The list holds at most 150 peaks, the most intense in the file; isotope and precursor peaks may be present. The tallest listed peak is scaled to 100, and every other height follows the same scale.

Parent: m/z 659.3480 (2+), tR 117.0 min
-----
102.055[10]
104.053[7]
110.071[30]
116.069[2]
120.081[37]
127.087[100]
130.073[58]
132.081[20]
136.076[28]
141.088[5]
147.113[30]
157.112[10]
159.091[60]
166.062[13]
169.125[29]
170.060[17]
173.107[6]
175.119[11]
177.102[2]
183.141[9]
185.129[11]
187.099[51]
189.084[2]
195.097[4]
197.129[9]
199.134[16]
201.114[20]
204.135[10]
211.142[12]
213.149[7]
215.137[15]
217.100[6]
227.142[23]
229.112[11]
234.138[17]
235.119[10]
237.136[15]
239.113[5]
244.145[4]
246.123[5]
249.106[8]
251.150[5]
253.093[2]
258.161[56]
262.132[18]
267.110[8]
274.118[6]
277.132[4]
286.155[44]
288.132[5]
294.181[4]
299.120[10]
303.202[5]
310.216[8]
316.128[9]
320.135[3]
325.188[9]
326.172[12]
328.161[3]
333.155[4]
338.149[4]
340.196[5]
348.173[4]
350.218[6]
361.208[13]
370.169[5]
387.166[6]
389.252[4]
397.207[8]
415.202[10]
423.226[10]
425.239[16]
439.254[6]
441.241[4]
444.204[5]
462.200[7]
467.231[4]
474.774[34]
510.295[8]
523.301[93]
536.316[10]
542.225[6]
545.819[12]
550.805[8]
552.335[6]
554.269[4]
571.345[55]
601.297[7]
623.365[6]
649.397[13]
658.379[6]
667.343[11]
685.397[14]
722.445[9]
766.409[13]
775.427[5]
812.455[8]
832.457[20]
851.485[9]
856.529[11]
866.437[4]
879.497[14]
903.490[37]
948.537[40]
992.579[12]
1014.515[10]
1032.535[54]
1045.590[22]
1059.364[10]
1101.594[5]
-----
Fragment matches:
102.06: E immonium
120.08: F immonium
147.11: y1
159.09: W immonium
258.16: a2
286.16: b2
325.19: int. NPL
333.16: int. AFN
361.21: y3
387.17: int. WEA
415.20: b3
425.24: int. PLVD
462.20: int. EAFN
571.35: y5
601.30: y10-17^2
832.46: y7
903.49: y8
1032.54: y9
Suggested sequence: VWEAFNPLVDK, very high, 99%
Modified residues: none | Formula: C63H92N14O17 | Theoretical neutral mass: 1316.6765 Da | Precursor error: +3.8 ppm | Matched intensity: 29% | Cleavages seen: 6 of 10 | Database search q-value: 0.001 | Observed mass: 1316.681 Da | Residues the ladder does not order: V1-W2, F5-N6, P7-L8, V9-D10

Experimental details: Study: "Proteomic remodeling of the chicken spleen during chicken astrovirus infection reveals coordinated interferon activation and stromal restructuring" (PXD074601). Organism: Gallus gallus. Experimental condition: strain: specific-pathogen-free White Leghorn; material: spleen; time: 4 days post-infection. The peptides result from digestion with trypsin. The mass spectrometer used for acquisition was Q Exactive.